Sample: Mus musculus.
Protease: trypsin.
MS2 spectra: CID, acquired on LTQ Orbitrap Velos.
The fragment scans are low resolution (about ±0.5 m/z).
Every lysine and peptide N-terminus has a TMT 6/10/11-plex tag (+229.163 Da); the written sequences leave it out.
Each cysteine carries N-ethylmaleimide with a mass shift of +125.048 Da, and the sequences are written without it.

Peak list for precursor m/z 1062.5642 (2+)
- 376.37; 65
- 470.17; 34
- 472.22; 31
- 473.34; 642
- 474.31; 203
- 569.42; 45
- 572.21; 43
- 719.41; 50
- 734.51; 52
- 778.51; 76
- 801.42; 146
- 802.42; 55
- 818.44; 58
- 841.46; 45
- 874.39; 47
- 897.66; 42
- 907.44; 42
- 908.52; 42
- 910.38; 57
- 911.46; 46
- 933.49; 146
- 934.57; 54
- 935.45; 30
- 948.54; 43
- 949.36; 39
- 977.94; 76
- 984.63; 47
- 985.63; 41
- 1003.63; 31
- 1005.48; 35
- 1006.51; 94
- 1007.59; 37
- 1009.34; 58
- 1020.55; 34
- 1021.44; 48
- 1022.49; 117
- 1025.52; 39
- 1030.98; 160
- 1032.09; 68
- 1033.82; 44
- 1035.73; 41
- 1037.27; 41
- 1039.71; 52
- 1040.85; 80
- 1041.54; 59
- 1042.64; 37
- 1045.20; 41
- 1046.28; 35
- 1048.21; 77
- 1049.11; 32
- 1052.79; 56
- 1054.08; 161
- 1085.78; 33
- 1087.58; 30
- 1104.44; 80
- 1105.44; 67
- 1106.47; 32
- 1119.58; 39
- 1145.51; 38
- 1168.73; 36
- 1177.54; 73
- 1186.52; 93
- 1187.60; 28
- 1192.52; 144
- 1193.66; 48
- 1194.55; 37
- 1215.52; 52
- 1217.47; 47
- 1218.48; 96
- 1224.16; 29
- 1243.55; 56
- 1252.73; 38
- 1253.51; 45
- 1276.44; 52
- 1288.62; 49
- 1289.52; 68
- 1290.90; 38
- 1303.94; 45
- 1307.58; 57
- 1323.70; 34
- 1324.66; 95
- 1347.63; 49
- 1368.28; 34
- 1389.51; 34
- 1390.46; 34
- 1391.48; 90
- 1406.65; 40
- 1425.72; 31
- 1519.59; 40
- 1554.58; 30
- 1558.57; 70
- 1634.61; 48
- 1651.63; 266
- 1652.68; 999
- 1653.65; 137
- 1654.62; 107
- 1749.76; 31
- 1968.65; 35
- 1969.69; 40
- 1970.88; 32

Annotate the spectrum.
376.37: y1 +K
473.34: y2 +P
907.44: y6
1020.55: y7 +I
1119.58: y8 +V
1323.70: y10 +FG
801.42: b4
948.54: b5 +F
1005.48: b6 +G
1104.44: b7 +V
1217.47: b8 +I
1288.62: b9 +A
1651.63: b12 +TFD
818.44: y5-H2O
1003.63: y7-NH3
474.31: y2 M+1
802.42: b4 M+1
1105.44: b7 M+1

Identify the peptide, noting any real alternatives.
VCEDFGVIATFDPK
Posterior probability: 99%
Alternatives: none close

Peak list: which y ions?
y1, y2, y6, y7, y8 and y10.

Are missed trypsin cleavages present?
Count: 0.

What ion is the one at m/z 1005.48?
The ion at m/z 1005.48 is b6, corresponding to the first 6 residues (VCEDFG), charge 1+.